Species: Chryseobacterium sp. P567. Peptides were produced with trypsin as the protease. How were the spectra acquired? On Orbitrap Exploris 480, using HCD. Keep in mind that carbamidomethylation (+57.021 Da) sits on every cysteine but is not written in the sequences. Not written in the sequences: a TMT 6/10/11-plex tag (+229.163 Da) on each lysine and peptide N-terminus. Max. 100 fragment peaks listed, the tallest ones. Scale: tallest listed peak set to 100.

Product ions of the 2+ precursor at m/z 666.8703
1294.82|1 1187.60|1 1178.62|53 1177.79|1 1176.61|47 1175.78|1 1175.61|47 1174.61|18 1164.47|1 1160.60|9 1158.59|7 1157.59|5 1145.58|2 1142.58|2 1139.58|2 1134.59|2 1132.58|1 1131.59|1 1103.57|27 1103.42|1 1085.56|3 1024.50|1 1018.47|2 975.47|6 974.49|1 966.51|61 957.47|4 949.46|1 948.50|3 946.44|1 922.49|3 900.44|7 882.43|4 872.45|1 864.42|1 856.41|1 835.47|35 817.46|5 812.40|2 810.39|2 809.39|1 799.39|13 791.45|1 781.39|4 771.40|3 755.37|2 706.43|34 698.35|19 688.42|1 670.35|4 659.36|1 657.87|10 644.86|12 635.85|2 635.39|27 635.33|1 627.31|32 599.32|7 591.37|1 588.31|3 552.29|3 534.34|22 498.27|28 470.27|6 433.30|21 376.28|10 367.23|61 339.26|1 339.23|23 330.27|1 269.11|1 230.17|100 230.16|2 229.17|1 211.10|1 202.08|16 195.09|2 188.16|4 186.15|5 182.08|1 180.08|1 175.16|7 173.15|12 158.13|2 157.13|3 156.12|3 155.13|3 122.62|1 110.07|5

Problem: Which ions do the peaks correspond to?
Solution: y1 +K (376.28), y2 +G (433.30), y3 +T (534.34), y4 +T (635.39), y5 +A (706.43), y6 +E (835.47), y7 +M (966.51), b1 +H (367.23), b2 +M (498.27), b3 +E (627.31), b4 +A (698.35), b5 +T (799.39), b6 +T (900.44), b7 +G (957.47), y5-H2O (688.42), y6-H2O (817.46), y7-H2O (948.50), b5-H2O (781.39), b6-H2O (882.43), a1 (339.23), a2 (470.27), a3 (599.32), a4 (670.35), a5 (771.40), a6 (872.45), precursor-H2O++ (657.87), imm. H (110.07), intact tag (230.17)

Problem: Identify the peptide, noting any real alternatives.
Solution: HMEATTGK - confident, 99%

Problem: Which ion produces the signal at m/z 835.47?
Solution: The peak at m/z 835.47 is the ion y6, which here means the last 6 residues (EATTGK), charge 1+.

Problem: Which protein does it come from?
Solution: 2,3-bisphosphoglycerate-independent phosphoglycerate mutase (gpmI, A0AAD0YTF1, Chryseobacterium indologenes), residues 170 to 177.